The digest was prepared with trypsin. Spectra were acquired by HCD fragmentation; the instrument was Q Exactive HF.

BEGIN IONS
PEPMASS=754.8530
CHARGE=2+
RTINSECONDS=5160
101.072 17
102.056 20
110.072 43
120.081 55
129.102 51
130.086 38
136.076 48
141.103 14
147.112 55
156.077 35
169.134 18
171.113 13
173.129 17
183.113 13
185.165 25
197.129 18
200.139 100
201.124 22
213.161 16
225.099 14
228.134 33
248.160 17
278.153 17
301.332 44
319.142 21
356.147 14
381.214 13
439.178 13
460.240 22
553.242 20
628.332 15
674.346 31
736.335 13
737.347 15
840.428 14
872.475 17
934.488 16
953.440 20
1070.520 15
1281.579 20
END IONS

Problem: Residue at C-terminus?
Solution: The residue is histidine (H).

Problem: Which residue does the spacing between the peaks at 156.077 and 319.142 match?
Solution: The two peaks differ by 163.065; this matches tyrosine (Y), residue mass 163.063.

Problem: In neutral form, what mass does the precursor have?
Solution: 1507.691 Da, calculated as (m/z − 1.00728) × 2.

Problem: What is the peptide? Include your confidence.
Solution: NINDVDTALSFYH
Assignment confidence: very strong, 99%

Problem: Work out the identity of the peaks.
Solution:
m/z 110.072: immonium H
m/z 120.081: immonium F
m/z 136.076: immonium Y
m/z 156.077: y(1)
m/z 173.129: internal LS-CO
m/z 183.113: internal LS-H2O
m/z 200.139: a(2)
m/z 201.124: internal LS
m/z 228.134: b(2)
m/z 319.142: y(2)
m/z 553.242: y(4)
m/z 953.440: y(8)
m/z 1281.579: y(11)

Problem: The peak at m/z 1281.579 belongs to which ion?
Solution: For m/z 1281.579, the assignment is y(11): the last 11 residues (NDVDTALSFYH), charge 1+.

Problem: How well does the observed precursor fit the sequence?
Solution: Using the theoretical m/z of 754.8544, one obtains an error of -1.9 ppm.

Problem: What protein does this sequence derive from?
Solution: Calcium uptake protein 1, mitochondrial (Micu1, Q8VCX5), residues 375 to 387.

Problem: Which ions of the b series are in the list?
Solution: b2.